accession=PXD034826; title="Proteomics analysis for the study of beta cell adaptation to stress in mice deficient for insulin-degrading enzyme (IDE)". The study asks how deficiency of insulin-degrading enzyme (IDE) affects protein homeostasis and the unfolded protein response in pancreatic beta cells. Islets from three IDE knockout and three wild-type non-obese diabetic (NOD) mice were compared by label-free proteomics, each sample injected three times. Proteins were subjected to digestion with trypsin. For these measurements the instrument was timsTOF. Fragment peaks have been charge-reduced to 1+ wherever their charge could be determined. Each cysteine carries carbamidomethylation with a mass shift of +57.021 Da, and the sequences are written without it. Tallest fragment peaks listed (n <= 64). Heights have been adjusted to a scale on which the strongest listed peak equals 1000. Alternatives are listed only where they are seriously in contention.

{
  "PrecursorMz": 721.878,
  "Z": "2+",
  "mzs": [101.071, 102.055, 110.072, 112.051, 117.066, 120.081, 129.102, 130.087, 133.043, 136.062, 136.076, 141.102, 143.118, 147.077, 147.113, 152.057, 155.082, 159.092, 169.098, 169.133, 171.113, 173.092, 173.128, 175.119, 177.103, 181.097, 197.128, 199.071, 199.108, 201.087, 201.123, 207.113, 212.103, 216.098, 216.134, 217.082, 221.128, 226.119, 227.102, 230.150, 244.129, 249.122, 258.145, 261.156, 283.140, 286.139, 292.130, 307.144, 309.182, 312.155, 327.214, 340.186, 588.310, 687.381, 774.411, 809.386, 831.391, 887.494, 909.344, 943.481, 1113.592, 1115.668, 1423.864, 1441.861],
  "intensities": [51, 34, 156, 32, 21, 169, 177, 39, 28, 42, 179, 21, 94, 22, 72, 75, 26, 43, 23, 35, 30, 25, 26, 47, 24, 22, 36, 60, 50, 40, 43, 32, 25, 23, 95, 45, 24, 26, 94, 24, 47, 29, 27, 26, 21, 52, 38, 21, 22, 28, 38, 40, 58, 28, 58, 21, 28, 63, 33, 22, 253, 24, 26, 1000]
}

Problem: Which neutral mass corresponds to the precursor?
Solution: Multiplying (m/z − 1.00728) by 2 gives a neutral mass of 1441.741 Da.

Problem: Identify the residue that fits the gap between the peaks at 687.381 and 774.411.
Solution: It works out to 87.030, which fits serine (S) (residue mass 87.032).

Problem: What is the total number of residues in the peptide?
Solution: 13 amino acid residues.

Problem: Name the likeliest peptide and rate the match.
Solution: {"ESLPELSVAQQNK": "secure, 99%"}

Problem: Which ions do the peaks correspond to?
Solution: {"101.071": "immonium Q", "102.055": "a1+", "129.102": "y1-H2O+", "130.087": "y1-NH3+", "147.113": "y1+", "199.071": "b2-H2O+", "217.082": "b2+", "244.129": "y2-NH3+", "261.156": "y2+", "312.155": "b3-H2O+", "588.310": "y5+", "687.381": "y6+", "774.411": "y7+", "887.494": "y8+", "1113.592": "y10+"}

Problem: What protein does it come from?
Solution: COP9 signalosome complex subunit 7b (Cops7b, Q8BV13), residues 83 to 95.

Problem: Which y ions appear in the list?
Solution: y1, y2, y5, y6, y7, y8 and y10.

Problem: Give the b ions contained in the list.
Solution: b2.